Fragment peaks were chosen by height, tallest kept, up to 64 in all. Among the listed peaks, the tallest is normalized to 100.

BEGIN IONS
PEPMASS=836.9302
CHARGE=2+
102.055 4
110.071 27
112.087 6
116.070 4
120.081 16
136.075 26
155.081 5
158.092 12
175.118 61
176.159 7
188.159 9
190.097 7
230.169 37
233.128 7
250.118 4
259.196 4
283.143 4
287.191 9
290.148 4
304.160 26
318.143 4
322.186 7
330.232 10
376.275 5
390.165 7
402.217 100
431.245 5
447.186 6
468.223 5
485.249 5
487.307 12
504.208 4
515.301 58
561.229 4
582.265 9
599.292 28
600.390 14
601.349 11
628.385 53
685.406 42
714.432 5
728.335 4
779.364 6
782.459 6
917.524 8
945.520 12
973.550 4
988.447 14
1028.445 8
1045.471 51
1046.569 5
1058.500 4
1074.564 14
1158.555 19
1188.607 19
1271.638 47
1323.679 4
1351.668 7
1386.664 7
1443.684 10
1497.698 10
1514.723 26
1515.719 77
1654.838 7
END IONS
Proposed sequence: [TMT6plex]-GDLIGPYENYFR, probability 0.99
PTMs: a TMT 6/10/11-plex tag on the N-terminus
Chemical formula: C75[13C]4H114N17[15N]O22
Intensity explained: 73%
Cleavages seen: 11 of 11
Source protein: Glutaminyl-peptide cyclotransferase (NEMVEDRAFT_v1g12286, A7SRT3)
Position in protein: 216-227
Taxon: Nematostella vectensis
Order not shown by the fragments: none
Fragment assignments:
102.06 → immonium E
112.09 → immonium R-17
120.08 → immonium F
136.08 → immonium Y
155.08 → internal GP
158.09 → y1-17
175.12 → y1
230.17 → intact tag
259.20 → a1
287.19 → b1
318.14 → internal GPY
322.19 → y2
390.17 → internal PYE
402.22 → b2
447.19 → internal GPYE
468.22 → y3-17
485.25 → y3
487.31 → a3
504.21 → internal PYEN
515.30 → b3
582.27 → y4-17
599.29 → y4
600.39 → a4
628.39 → b4
685.41 → b5
728.34 → y5
782.46 → b6
917.52 → a7
945.52 → b7
988.45 → y7
1028.45 → y8-17
1045.47 → y8
1046.57 → a8
1074.56 → b8
1158.56 → y9
1188.61 → b9
1271.64 → y10
1323.68 → a10
1351.67 → b10
1386.66 → y11

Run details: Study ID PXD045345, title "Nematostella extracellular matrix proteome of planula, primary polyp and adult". The specimen is from Nematostella vectensis. Digestion enzyme: trypsin. Acquisition instrument: Q Exactive.